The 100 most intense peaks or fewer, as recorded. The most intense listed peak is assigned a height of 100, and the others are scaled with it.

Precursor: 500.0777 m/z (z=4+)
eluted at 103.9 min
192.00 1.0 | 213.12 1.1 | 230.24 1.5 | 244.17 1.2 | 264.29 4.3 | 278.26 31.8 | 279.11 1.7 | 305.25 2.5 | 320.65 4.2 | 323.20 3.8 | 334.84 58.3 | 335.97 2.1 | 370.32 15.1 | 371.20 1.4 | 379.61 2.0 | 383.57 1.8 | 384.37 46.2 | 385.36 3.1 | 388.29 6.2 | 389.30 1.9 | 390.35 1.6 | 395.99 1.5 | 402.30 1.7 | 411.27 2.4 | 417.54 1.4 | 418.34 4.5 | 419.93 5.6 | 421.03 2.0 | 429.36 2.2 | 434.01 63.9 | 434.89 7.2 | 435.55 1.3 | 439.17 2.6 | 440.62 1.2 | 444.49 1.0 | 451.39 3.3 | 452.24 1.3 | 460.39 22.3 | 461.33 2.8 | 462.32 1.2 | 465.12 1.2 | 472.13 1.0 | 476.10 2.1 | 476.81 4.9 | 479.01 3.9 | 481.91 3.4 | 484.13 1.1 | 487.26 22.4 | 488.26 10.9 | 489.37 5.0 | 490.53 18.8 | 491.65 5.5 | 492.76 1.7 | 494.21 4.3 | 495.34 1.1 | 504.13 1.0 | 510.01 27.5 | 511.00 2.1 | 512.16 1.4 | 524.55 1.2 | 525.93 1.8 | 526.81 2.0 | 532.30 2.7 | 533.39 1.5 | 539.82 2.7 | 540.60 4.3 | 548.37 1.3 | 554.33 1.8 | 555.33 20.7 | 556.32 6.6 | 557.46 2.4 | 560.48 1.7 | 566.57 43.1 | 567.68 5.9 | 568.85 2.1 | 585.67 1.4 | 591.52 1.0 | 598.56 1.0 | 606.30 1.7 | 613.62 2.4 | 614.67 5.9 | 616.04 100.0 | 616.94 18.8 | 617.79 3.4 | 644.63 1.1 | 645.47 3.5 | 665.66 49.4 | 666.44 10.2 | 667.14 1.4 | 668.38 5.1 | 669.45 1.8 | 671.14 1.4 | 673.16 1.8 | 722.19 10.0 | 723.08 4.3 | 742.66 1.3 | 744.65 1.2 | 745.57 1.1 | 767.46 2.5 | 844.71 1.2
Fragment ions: b2++ = 278.26, b3++ = 334.84, b4++ = 384.37, b1 = 418.34, b5++ = 434.01, y6++ = 460.39, y5 = 487.26, b6++ = 490.53, y7++ = 510.01, b7++ = 539.82, b2 = 555.33, b2 iso1 = 556.32, y8++ = 566.57, y9++ = 616.04, y10++ = 665.66, b3 = 668.38, b3 iso1 = 669.45, y11++ = 722.19, b4 = 767.46
Suggested sequence: [TMTpro]-IHLVVLVK[TMTpro]PSGAR (99%)
Modified residues: a TMTpro tag on the N-terminus and a TMTpro tag on K8
Calculated mass: 1996.2806 Da
Mass error: +0.5 ppm
Protein match: Coxsackievirus and adenovirus receptor (CXADR, P78310)
Measured neutral mass: 1996.282 Da

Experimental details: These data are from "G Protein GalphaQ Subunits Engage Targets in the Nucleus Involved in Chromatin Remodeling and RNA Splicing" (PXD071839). The sample originates from Homo sapiens. Conditions of this sample: strain: HEK293A; material: cells; extract: streptavidin pulldown of biotinylated proteins; multiplexed conditions: Galphaq(Q209L)-TurboID, Galphaq(wild type)-TurboID, TurboID-CaaX control. The protease here was trypsin. Acquisition details: instrument Orbitrap Fusion, fragmentation CID. Expect fragment mass errors of up to 0.5 m/z.